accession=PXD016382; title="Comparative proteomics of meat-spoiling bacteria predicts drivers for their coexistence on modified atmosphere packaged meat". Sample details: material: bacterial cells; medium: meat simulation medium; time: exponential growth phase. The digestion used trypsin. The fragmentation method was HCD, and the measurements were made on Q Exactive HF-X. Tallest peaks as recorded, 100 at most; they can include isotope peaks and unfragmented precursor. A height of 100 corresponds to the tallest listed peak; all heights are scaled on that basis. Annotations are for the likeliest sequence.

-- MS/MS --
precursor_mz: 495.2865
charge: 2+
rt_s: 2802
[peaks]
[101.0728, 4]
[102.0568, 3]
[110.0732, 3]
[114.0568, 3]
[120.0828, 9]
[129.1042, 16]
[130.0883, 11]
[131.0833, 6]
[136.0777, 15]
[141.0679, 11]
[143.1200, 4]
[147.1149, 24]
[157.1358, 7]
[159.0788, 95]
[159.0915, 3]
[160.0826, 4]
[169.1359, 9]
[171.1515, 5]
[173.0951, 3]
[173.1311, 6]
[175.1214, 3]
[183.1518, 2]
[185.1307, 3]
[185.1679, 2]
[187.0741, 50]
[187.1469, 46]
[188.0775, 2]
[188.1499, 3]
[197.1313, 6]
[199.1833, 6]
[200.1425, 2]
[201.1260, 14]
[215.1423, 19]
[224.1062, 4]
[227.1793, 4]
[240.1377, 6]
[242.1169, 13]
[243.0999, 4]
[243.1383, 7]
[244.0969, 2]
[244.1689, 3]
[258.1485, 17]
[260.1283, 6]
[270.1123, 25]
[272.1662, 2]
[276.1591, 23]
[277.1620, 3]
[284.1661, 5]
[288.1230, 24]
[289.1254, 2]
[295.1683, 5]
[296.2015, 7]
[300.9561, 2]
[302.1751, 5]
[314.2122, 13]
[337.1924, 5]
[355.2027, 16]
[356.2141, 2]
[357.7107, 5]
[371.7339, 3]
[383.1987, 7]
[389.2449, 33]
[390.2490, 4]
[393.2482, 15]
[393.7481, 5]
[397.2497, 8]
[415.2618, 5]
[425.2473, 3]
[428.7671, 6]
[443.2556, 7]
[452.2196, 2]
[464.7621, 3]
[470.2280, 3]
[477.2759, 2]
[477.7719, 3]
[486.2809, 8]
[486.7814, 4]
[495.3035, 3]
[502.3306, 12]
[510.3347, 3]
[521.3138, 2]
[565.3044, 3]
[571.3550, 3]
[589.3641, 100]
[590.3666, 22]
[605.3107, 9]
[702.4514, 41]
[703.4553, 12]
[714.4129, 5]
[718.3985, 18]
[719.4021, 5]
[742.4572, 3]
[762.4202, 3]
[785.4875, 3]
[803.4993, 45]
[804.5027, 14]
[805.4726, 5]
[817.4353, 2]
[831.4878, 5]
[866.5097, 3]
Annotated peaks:
  147.1149 y1
  276.1591 y2
  389.2449 y3
  502.3306 y4
  589.3641 y5
  702.4514 y6
  803.4993 y7
  187.0741 b2
  288.1230 b3
  714.4129 b7
  129.1042 y1-H2O
  130.0883 y1-NH3
  258.1485 y2-H2O
  571.3550 y5-H2O
  785.4875 y7-H2O
  393.2482 y7-H2O^2
  428.7671 y8-H2O^2
  270.1123 b3-H2O
  383.1987 b4-H2O
  470.2280 b5-H2O
  159.0788 a2
  260.1283 a3
  486.2809 p-H2O^2
  173.0951 internal AT
  173.1311 internal IS-CO
  187.1469 internal TI-CO
  197.1313 internal TI-H2O
  199.1833 internal IL-CO
  201.1260 internal IS
  215.1423 internal TI
  227.1793 internal IL
  243.1383 internal LE
  284.1661 internal TIS-H2O
  296.2015 internal ISI-H2O
  302.1751 internal TIS
  314.2122 internal ISI
  415.2618 internal TISI
  443.2556 internal SILE
  102.0568 immonium E
  160.0826 a2 isotope
  188.0775 b2 isotope
  188.1499 internal TI-CO isotope
  277.1620 y2 isotope
  289.1254 b3 isotope
  390.2490 y3 isotope
  393.7481 y7-H2O^2 isotope
  486.7814 p-H2O^2 isotope
  590.3666 y5 isotope
  703.4553 y6 isotope
  804.5027 y7 isotope
Suggested sequence: DATISILEK - very high
Formula: C43H76N10O16 | Error: +14.5 ppm | Cleavages seen: 7 of 8 | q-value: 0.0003 | Organism: Brochothrix thermosphacta | Observed mass: 988.558 Da